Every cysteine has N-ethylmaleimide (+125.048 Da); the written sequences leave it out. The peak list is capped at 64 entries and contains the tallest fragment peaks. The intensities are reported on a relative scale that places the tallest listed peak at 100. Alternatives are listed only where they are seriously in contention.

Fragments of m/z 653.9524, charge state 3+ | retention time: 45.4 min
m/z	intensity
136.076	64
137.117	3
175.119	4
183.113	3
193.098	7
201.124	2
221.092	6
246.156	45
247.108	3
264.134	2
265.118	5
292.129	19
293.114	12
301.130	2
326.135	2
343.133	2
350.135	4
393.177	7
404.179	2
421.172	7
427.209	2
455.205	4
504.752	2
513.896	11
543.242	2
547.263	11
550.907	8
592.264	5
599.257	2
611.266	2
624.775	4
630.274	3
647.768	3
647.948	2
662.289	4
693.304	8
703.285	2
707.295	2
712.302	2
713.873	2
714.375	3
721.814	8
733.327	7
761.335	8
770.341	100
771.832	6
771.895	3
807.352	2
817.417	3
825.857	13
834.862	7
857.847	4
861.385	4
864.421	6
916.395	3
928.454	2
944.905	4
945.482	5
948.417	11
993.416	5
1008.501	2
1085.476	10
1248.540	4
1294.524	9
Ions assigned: y_1 +R 175.119, y_2 +A 246.156, y_4 +WD 547.263, y_5 +D 662.289, y_6 +A 733.327, y_7 +Q 861.385, y_8 +S 948.417, y_9 +H 1085.476, y_9 2+ 543.242, y_10 +Y 1248.540, y_10 2+ 624.775, y_11 2+ +H 693.304, y_12 2+ +G 721.814, y_13 2+ +P 770.341, y_14 2+ +E 834.862, y_15 2+ +Y 916.395, y_15 3+ 611.266, y_16 2+ +G 944.905, y_16 3+ 630.274, b_3 +AGY 292.129, b_4 +E 421.172, b_7 +PGH 712.302, b_13 2+ 707.295, b_15 2+ +WD 857.847, y_13-H2O 2+ 761.335, y_14-H2O 2+ 825.857, a_3 264.134, a_4 393.177, precursor-H2O 3+ 647.948, internal-GY-CO 193.098, internal-GY 221.092, internal-YE-CO 265.118, internal-YE 293.114, internal-HY 301.130, internal-GYE 350.135, internal-PGHY 455.205, internal-PGHYH 592.264, Imm-Y 136.076
Possible identities:
- AGYEPGHYHSQADWDAR, probability 0.99
Modifications: none | Calculated mass: 1958.8296 Da | Precursor error: +2.9 ppm | Matched intensity: 81% | Precursor neutral mass: 1958.835 Da

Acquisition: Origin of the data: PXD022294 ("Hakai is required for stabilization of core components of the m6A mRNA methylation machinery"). The sample analysed here came from Drosophila melanogaster. Sample details: strain: S2R+; material: cells; silac mix: Hakai knockdown (heavy) vs lacZ control knockdown (light), forward. Digestion: trypsin. The instrument in this experiment was Q Exactive Plus; ions were fragmented by HCD.